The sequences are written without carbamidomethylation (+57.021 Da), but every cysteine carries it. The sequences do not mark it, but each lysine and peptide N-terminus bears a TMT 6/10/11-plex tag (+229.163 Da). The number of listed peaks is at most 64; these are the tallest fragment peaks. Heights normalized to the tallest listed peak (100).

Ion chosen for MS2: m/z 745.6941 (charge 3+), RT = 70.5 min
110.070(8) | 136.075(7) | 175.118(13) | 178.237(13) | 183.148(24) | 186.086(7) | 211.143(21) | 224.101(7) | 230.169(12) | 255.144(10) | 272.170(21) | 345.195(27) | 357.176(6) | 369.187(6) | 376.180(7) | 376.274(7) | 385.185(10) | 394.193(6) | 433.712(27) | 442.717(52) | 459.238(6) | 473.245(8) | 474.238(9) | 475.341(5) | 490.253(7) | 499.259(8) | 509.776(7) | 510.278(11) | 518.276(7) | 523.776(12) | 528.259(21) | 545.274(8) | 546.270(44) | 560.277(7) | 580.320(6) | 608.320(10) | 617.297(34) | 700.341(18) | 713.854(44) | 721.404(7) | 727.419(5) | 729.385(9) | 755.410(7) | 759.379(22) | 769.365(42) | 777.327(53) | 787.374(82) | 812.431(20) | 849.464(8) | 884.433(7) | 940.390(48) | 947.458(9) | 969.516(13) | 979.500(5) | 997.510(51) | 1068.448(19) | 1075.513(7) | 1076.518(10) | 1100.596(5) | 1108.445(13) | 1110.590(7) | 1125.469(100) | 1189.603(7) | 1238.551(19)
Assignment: N(deam)GGSPGSPLIGQYCGSSNPR
Confidence in the match: 0.99
Modifications: deamidation on N1
Monoisotopic mass: 2234.0589 Da
Bond coverage: 16 of 19
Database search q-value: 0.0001
Residues whose order the peaks leave open: P5-G6, S17-N18
Peaks accounted for:
110.070(8) ? | 136.075(7) immonium Y | 175.118(13) y1 | 178.237(13) ? | 183.148(24) PL-CO internal | 186.086(7) GQ internal | 211.143(21) PL internal | 224.101(7) ? | 230.169(12) whole tag | 255.144(10) y2-NH3 | 272.170(21) y2 | 345.195(27) b1 | 357.176(6) ? | 369.187(6) y3-NH3 | 376.180(7) ? | 376.274(7) ? | 385.185(10) ? | 394.193(6) ? | 433.712(27) ? | 442.717(52) ? | 459.238(6) b3 | 473.245(8) y4 | 474.238(9) ? | 475.341(5) ? | 490.253(7) ? | 499.259(8) ? | 509.776(7) ? | 510.278(11) ? | 518.276(7) a4 | 523.776(12) ? | 528.259(21) b4-H2O | 545.274(8) ? | 546.270(44) b4 | 560.277(7) y5 | 580.320(6) ? | 608.320(10) ? | 617.297(34) y6 | 700.341(18) b6 | 713.854(44) ? | 721.404(7) ? | 727.419(5) ? | 729.385(9) ? | 755.410(7) ? | 759.379(22) a7 | 769.365(42) b7-H2O | 777.327(53) y7 | 787.374(82) b7 | 812.431(20) ? | 849.464(8) ? | 884.433(7) b8 | 940.390(48) y8 | 947.458(9) ? | 969.516(13) a9 | 979.500(5) b9-H2O | 997.510(51) b9 | 1068.448(19) y9 | 1075.513(7) ? | 1076.518(10) ? | 1100.596(5) ? | 1108.445(13) y10-NH3 | 1110.590(7) b10 | 1125.469(100) y10 | 1189.603(7) ? | 1238.551(19) y11

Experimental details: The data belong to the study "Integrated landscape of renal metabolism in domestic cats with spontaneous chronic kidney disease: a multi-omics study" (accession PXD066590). Sample source (organism): Felis catus. Sample conditions: material: kidney cortex. Proteolysis: trypsin. What were the spectra measured on? Orbitrap Fusion Lumos.